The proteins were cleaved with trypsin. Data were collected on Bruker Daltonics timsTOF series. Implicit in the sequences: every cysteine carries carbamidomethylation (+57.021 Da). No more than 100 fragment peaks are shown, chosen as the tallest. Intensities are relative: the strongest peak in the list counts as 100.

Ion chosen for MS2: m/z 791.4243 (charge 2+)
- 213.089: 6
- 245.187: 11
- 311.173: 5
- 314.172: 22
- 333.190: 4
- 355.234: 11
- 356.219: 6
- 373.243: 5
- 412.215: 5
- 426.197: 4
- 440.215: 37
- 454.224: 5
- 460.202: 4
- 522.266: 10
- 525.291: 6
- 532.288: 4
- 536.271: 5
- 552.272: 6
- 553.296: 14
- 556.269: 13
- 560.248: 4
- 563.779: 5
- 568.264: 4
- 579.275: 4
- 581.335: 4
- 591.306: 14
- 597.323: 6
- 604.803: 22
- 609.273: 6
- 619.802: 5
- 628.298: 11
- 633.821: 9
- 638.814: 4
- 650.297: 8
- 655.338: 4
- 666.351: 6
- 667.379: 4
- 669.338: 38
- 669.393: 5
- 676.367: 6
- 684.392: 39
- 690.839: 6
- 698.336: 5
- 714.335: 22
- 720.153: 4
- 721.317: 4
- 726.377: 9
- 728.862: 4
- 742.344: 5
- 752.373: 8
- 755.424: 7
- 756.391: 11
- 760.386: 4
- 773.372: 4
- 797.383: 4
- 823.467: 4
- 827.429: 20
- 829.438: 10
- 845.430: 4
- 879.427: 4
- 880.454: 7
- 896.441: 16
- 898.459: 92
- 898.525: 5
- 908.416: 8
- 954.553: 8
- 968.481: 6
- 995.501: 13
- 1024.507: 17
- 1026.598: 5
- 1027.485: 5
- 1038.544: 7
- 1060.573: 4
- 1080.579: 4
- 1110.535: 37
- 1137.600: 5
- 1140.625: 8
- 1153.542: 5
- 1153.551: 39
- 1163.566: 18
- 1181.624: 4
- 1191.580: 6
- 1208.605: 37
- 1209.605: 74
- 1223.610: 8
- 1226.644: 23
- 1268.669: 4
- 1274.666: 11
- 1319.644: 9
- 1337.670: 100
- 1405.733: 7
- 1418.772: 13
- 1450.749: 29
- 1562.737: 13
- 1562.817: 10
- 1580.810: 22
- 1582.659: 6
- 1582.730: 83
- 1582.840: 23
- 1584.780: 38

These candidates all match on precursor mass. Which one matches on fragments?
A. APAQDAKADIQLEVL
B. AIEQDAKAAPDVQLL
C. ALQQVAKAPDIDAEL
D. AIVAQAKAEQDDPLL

B.

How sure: 99%
Assigned peaks: 245.19 -> y2 | 314.17 -> b3 | 355.23 -> y3-H2O | 356.22 -> y3-NH3 | 373.24 -> y3 | 440.22 -> PDVQ internal | 553.30 -> PDVQL internal | 628.30 -> b6 | 667.38 -> y6-NH3 | 669.34 -> b13²⁺ | 684.39 -> y6 | 755.42 -> y7 | 756.39 -> b7 | 827.43 -> b8 | 880.45 -> b9-H2O | 898.46 -> b9 | 954.55 -> y9 | 995.50 -> b10 | 1110.54 -> b11 | 1140.63 -> y11 | 1191.58 -> b12-H2O | 1209.61 -> b12 | 1268.67 -> y12 | 1319.64 -> b13-H2O | 1337.67 -> b13 | 1450.75 -> b14